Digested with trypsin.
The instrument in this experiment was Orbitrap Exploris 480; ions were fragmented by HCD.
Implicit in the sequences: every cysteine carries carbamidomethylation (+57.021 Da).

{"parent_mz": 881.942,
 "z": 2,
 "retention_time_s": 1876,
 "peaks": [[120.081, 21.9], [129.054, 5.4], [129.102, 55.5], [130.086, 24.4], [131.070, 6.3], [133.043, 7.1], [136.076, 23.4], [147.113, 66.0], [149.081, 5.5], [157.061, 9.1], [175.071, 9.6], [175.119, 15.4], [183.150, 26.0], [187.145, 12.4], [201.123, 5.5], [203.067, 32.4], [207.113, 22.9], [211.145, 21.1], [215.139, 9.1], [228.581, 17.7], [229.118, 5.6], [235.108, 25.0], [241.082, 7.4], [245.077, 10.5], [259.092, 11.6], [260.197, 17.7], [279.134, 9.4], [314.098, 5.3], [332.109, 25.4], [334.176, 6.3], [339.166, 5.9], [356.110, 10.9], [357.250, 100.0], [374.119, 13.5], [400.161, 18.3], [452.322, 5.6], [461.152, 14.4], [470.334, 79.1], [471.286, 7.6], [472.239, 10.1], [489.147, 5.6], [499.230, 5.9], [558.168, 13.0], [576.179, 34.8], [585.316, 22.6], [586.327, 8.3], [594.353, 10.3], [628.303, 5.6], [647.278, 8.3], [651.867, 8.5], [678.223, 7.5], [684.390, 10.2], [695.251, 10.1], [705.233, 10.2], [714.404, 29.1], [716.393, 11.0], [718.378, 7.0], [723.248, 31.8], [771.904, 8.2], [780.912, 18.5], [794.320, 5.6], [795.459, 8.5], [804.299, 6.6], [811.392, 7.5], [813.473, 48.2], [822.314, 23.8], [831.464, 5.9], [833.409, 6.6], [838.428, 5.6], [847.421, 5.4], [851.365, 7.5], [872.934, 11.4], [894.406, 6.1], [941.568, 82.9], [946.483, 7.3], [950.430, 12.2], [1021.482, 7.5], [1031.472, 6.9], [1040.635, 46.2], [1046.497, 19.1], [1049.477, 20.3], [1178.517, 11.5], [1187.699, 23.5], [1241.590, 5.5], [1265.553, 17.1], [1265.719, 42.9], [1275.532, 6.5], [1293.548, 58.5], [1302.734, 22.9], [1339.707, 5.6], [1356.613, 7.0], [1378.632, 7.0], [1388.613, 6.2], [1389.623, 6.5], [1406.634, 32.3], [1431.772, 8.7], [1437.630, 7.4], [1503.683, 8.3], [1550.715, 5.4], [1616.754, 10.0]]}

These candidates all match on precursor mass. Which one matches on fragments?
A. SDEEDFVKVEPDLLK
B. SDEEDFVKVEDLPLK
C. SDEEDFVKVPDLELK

B

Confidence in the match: very strong, 99%
Assignments: y3 357.250; y8 941.568; y4 470.334; y1 147.113; b11 1293.548; y1-H2O 129.102; y7 813.473; y9 1040.635; b5 576.179; b2 203.067; b12 1406.634; b6 723.248; y6 714.404; LP-CO internal 183.150; b3 332.109; y1-NH3 130.086; b7 822.314; y10 1187.699; y11 1302.734; immonium F 120.081; LP internal 211.145; b9 1049.477; y13^2 780.912; y2 260.197; a11 1265.553; b4 461.152; DEE internal 374.119; b5-H2O 558.168; EE internal 259.092; b10 1178.517; p-H2O^2 872.934; y12^2 716.393; DEE-H2O internal 356.110; DE internal 245.077; y10^2 594.353; b6-H2O 705.233; a6 695.251; KVED internal 472.239; a2 175.071; y12 1431.772; y7-H2O 795.459; y11^2 651.867; b13 1503.683; b11^2 647.278; y13-H2O^2 771.904; y8^2 471.286; a9 1021.482; EE-H2O internal 241.082; a12 1378.632; b9-H2O 1031.472; b7-H2O 804.299; b11-H2O 1275.532; b12-H2O 13C 1389.623; b12-H2O 1388.613; VE internal 229.118; DEED internal 489.147; y4-H2O 452.322; y14^2 838.428; a7 794.320; VE-CO internal 201.123; b3-H2O 314.098